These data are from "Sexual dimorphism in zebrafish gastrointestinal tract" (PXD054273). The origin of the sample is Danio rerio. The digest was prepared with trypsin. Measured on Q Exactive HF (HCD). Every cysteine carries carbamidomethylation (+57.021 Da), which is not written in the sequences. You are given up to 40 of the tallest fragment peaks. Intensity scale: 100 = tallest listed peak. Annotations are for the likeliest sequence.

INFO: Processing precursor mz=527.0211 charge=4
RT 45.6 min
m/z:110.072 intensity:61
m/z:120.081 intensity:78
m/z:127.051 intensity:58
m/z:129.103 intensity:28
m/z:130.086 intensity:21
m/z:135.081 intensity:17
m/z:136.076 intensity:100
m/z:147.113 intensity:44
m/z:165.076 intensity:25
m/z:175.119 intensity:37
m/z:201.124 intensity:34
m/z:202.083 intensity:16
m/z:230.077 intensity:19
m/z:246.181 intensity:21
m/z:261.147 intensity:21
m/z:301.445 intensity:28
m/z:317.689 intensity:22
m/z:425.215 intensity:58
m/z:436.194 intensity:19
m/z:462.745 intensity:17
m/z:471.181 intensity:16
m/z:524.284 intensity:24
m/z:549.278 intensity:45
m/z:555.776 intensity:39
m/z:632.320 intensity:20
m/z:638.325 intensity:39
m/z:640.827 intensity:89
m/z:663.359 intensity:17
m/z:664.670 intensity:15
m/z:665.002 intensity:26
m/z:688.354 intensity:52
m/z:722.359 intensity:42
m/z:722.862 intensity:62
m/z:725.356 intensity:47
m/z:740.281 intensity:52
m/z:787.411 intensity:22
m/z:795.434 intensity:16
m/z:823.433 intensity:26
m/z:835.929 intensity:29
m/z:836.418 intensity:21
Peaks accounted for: 110.072 is imm H, 120.081 is imm F, 136.076 is imm Y, 175.119 is y1, 436.194 is int PSHN, 462.745 is y7 2+, 549.278 is b5, 555.776 is y9 2+, 632.320 is y16 3+, 640.827 is y11 2+, 664.670 is y17 3+, 665.002 is y17 3+ 13C, 688.354 is y5, 722.359 is y12 2+, 722.862 is y12 2+ 13C, 787.411 is y6, 835.929 is y14 2+
Best match: LPSHNIYGLGEHVHQTFR
Estimated probability: 99%
Modifications: none
Chemical formula: C95H141N29O26
Calculated monoisotopic mass: 2104.0603 Da
Error: -2.4 ppm
Intensity explained: 53%
Cleavages seen: 11 of 17
Protein match: Sucrase-isomaltase, intestinal (si, A0AC58HWA7)
Protein positions: 221-238
Observed mass: 2104.055 Da
Residues whose order the peaks leave open: S3-H4, G8-L9, G10-E11, H14-F17
Probable second peptide in the scan: HM[Oxidation]WPGDLSNVYSR/3 at m/z 526.58, with 425.215 is y3, 471.181 is b3, 524.284 is y4, 638.325 is y5, 725.356 is y6, 740.281 is b6